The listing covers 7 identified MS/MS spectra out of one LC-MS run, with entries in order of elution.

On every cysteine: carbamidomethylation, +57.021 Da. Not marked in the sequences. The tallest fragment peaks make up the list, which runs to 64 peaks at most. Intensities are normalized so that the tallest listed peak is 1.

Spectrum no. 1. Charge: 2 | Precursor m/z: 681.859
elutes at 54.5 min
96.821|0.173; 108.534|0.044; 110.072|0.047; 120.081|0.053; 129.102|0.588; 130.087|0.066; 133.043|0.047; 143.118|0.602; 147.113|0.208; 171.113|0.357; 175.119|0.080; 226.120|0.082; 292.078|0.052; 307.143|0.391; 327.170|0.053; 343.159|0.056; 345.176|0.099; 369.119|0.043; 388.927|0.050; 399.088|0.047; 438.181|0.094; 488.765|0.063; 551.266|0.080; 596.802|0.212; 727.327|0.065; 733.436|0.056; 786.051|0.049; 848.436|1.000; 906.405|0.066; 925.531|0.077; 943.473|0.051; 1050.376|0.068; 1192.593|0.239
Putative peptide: AVTDKPSLLMCK
Est. probability: 0.99
Lower-ranked matches: none
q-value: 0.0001
From protein: Transketolase 1 (tktA, P27302)
Organism: Escherichia coli
Peak assignments: 129.10 -> y1-H2O; 130.09 -> y1-NH3; 133.04 -> Imm-C(cam); 143.12 -> a2; 147.11 -> y1; 171.11 -> b2; 292.08 -> internal MC; 307.14 -> y2; 345.18 -> internal TDK; 438.18 -> y3; 488.77 -> y8^2; 551.27 -> y4; 596.80 -> y10^2; 848.44 -> y7; 925.53 -> b9; 1192.59 -> y10

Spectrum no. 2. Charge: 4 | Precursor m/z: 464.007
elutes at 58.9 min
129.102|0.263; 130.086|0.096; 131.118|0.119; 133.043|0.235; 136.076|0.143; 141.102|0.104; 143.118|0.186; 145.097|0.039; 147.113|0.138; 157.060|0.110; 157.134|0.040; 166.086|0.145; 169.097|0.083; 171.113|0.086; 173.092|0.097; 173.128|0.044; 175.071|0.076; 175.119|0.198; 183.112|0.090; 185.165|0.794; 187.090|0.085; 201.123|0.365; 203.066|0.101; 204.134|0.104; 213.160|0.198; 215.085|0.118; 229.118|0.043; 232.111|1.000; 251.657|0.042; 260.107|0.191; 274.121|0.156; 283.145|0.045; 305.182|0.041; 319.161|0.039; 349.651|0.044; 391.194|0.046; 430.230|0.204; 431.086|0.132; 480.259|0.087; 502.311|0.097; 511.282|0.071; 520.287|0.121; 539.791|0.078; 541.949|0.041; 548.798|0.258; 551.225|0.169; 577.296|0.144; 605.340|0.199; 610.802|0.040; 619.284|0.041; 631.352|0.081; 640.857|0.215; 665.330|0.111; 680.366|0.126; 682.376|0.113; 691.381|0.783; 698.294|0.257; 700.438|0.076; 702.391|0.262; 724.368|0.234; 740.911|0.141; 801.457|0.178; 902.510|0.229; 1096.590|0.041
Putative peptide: VLCVTALGHTVAEAQKR
Est. probability: 0.99
Lower-ranked matches: none
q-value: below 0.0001
From protein: Phosphoribosylamine--glycine ligase (purD, Q8X612)
Organism: Escherichia coli
Peak assignments: 133.04 -> Imm-C(cam); 143.12 -> internal LG-CO; 145.10 -> internal TA-CO; 171.11 -> internal LG; 173.09 -> internal TA; 173.13 -> internal VT-CO; 175.12 -> y1; 183.11 -> internal VT-H2O; 185.17 -> a2; 201.12 -> internal VT; 213.16 -> b2; 232.11 -> internal CV-CO; 251.66 -> y4^2; 260.11 -> internal CV; 274.12 -> internal LC; 502.31 -> y4; 511.28 -> y9-H2O^2; 520.29 -> y9^2; 539.79 -> y10-H2O^2; 548.80 -> y10^2; 605.34 -> y11^2; 631.35 -> y5; 640.86 -> y12^2; 682.38 -> y13-H2O^2; 691.38 -> y13^2; 702.39 -> y6; 740.91 -> y14^2; 801.46 -> y7; 902.51 -> y8; 1096.59 -> y10

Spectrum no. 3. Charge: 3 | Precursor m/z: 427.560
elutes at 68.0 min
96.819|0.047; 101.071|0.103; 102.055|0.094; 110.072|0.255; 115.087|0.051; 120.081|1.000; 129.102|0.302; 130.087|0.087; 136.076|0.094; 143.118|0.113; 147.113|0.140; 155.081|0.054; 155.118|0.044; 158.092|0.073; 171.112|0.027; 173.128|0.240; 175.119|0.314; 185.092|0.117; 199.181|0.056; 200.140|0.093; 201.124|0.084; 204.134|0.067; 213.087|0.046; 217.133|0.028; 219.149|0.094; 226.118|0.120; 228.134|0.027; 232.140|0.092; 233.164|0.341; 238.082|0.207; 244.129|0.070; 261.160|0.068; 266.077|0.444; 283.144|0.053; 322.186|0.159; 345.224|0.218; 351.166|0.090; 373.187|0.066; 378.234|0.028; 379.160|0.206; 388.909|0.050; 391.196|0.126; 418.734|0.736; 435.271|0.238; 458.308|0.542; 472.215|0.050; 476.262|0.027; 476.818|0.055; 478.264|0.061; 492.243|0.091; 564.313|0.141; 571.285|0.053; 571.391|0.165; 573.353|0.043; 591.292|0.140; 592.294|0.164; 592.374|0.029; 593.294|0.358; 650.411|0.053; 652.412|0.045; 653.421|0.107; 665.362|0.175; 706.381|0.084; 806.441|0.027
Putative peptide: DKFPQTELFR
Est. probability: 0.99
Lower-ranked matches: none
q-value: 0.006
From protein: Thiosulfate-binding protein (cysP, P16700)
Organism: Escherichia coli
Peak assignments: 101.07 -> Imm-Q; 102.06 -> Imm-E; 120.08 -> Imm-F; 158.09 -> y1-NH3; 175.12 -> y1; 226.12 -> b2-H2O; 244.13 -> b2; 322.19 -> y2; 373.19 -> b3-H2O; 391.20 -> b3; 435.27 -> y3; 564.31 -> y4; 665.36 -> y5

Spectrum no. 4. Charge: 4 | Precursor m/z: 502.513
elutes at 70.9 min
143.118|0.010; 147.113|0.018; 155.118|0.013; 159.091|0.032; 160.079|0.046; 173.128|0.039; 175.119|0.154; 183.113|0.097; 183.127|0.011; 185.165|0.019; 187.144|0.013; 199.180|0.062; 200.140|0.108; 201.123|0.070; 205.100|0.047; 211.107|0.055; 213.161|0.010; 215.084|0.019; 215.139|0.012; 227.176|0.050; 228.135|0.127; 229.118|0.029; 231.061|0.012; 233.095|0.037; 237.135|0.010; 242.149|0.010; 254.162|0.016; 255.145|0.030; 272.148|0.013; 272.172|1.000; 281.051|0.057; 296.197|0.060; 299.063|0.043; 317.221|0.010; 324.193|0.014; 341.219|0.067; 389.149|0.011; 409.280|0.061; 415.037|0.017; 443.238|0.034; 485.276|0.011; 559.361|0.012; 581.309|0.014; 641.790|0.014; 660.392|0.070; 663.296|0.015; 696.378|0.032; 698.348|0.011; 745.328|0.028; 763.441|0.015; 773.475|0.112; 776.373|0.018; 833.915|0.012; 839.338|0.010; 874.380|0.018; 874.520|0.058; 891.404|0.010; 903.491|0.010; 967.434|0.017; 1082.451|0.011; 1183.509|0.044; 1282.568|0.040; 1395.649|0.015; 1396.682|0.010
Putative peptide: LNLLVTDKHVEGWDDPR
Est. probability: 0.90
Lower-ranked matches: none
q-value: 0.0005
From protein: Glutamine--tRNA ligase (glnS, Q8X9H8)
Organism: Escherichia coli
Peak assignments: 159.09 -> Imm-W; 173.13 -> internal VT-CO; 175.12 -> y1; 183.11 -> internal VT-H2O; 185.17 -> internal LV-CO; 199.18 -> internal LL-CO; 200.14 -> a2; 201.12 -> internal VT; 211.11 -> b2-NH3; 213.16 -> internal LV; 227.18 -> internal LL; 228.14 -> b2; 229.12 -> internal VE; 231.06 -> internal DD; 237.14 -> internal HV; 254.16 -> y2-H2O; 255.15 -> y2-NH3; 272.17 -> y2; 324.19 -> b3-NH3; 341.22 -> b3; 745.33 -> y6; 833.92 -> y14^2
Likely co-fragmented peptide: MTLTEIVAK [z=2] - 147.11 -> y1; 233.10 -> b2; 317.22 -> y3; 660.39 -> y6; 773.48 -> y7; 874.52 -> y8

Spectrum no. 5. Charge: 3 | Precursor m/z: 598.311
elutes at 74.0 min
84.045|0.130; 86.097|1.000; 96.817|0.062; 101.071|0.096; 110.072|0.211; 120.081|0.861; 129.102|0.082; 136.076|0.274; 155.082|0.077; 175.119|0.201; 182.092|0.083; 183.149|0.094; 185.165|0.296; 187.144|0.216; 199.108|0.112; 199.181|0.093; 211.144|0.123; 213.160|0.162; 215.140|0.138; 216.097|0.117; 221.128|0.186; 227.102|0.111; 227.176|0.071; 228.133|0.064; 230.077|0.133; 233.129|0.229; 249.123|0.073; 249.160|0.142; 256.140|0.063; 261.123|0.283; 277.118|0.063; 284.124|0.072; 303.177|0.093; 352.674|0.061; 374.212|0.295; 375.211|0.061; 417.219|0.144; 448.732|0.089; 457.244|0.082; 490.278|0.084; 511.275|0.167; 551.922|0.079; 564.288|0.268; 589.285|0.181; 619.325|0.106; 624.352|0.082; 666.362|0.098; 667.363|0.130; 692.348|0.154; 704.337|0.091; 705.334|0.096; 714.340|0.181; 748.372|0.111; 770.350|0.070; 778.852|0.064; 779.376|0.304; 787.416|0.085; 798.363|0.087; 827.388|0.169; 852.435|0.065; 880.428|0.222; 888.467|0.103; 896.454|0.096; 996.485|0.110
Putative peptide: VLNTEAATLTSQFNQR
Est. probability: 0.99
Lower-ranked matches: none
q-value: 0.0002
From protein: Dipeptidyl carboxypeptidase (dcp, P24171)
Organism: Escherichia coli
Peak assignments: 84.05 -> Imm-E-H2O; 86.10 -> Imm-L/I; 101.07 -> Imm-Q; 120.08 -> Imm-F; 175.12 -> y1; 185.17 -> a2; 213.16 -> b2; 303.18 -> y2; 417.22 -> y3; 564.29 -> y4; 692.35 -> y5; 779.38 -> y6; 880.43 -> y7

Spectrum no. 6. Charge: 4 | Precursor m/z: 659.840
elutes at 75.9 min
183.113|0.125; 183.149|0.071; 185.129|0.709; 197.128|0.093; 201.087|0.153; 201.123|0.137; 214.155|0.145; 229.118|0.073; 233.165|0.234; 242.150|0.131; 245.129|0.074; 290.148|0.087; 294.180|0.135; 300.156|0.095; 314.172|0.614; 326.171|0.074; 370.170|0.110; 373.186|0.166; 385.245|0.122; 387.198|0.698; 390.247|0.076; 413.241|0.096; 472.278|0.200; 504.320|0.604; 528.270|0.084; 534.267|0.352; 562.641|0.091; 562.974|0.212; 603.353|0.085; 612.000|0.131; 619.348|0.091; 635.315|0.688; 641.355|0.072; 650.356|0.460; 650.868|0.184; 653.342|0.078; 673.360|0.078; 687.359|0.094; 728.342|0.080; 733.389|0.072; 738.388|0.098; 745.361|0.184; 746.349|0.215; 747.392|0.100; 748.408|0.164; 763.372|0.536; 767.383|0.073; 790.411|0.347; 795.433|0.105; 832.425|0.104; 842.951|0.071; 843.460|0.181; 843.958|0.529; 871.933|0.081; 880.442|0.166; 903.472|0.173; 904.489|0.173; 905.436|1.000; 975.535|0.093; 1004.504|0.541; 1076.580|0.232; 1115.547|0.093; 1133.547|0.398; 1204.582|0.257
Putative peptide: FIDKVNDAKENVLTDGIQTFPDR selected as M+1
Est. probability: 0.90
Lower-ranked matches: none
Peak assignments: 233.17 -> a2; 290.15 -> y2; 370.17 -> y3-NH3; 373.19 -> y6-H2O^2; 387.20 -> y3; 534.27 -> y4; 603.35 -> b5; 635.32 -> y5; 687.36 -> b12^2; 738.39 -> y13^2; 745.36 -> y6-H2O; 746.35 -> y6-NH3; 763.37 -> y6; 832.43 -> b7; 871.93 -> b16-NH3^2; 880.44 -> b16^2; 903.47 -> b8
Likely co-fragmented peptide: IAEVDGNDPLFK [z=2] - 185.13 -> b2; 294.18 -> y2; 314.17 -> b3; 413.24 -> b4; 504.32 -> y4; 528.27 -> b5; 619.35 -> y5; 733.39 -> y6; 790.41 -> y7; 905.44 -> y8; 1004.50 -> y9; 1133.55 -> y10; 1204.58 -> y11

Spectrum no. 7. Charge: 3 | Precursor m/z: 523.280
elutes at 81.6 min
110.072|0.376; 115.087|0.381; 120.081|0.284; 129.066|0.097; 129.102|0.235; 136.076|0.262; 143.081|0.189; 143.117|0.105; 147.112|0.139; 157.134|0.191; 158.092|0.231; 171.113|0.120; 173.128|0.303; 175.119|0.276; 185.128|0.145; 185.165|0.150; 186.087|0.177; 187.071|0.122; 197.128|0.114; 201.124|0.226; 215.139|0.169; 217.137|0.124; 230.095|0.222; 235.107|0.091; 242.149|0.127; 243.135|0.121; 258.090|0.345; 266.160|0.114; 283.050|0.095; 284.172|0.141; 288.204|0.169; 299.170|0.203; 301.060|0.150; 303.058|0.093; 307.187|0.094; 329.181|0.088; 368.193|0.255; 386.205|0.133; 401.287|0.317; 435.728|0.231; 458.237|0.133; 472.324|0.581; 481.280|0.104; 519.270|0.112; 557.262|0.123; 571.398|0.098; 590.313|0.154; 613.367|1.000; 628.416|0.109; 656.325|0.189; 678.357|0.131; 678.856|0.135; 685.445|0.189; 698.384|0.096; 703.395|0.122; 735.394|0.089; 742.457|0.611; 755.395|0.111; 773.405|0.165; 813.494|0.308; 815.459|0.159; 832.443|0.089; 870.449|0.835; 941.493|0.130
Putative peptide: NALSLQAPCPDIIR
Est. probability: 0.99
Lower-ranked matches: none
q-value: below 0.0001
From protein: L-fucose mutarotase (fucU, P0AEP0)
Organism: Escherichia coli
Peak assignments: 158.09 -> a2; 175.12 -> y1; 186.09 -> b2; 288.20 -> y2; 299.17 -> b3; 307.19 -> y5^2; 329.18 -> internal SLQ; 368.19 -> b4-H2O; 386.21 -> b4; 401.29 -> y3; 435.73 -> y7^2; 481.28 -> b5-H2O; 613.37 -> y5; 698.38 -> b7; 755.40 -> y6-H2O; 773.41 -> y6; 870.45 -> y7; 941.49 -> y8

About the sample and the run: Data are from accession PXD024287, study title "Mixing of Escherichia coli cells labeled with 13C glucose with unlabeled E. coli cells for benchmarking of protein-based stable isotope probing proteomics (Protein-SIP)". Sample source (organism): Escherichia coli. Benchmark for protein-based stable isotope probing (Protein-SIP) algorithms. Escherichia coli was grown to near-complete labeling on M9 glucose in which 1% or 10% of the glucose was single-carbon (13C2) or fully labeled (13C1-6) 13C glucose, in triplicate cultures. Labeled cells were then mixed with unlabeled cells at fixed ratios (50% to 99% unlabeled) to test quantification of partial labeling. Recorded for this sample: strain: K-12; material: cell pellet; medium: M9 minimal medium with glucose. The protease here was trypsin. Run on Q Exactive Plus, fragmented with HCD.